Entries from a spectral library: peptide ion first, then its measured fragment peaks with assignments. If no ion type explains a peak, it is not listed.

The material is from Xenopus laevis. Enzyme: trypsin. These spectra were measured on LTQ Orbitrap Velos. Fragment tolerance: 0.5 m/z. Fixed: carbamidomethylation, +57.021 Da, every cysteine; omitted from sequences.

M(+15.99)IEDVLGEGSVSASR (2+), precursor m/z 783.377
262.2 5 y2
333.3 6 y3
390.3 6 b3
420.3 29 y4
505.2 9 b4
519.3 9 y5
576.3 11 a5
604.3 29 b5
606.3 11 y6
663.4 47 y7
664.4 14 y7 iso1
717.4 48 b6
718.5 12 b6 iso1
792.4 13 y8
831.5 6 y9-H2O
849.4 100 y9
850.5 30 y9 iso1
885.4 4 b8-H2O
903.5 21 b8
904.4 7 b8 iso1
960.4 6 b9
961.5 5 b9 iso1
962.5 62 y10
963.5 24 y10 iso1
1047.5 6 b10
1061.5 6 y11
1128.5 11 b11-H2O
1129.4 7 b11-H2O iso1
1146.5 8 b11
1147.4 4 b11 iso1
1176.5 11 y12
1177.6 5 y12 iso1
1233.5 6 b12
1305.6 13 y13
1306.6 6 y13 iso1
Estimated confidence: confident, 99%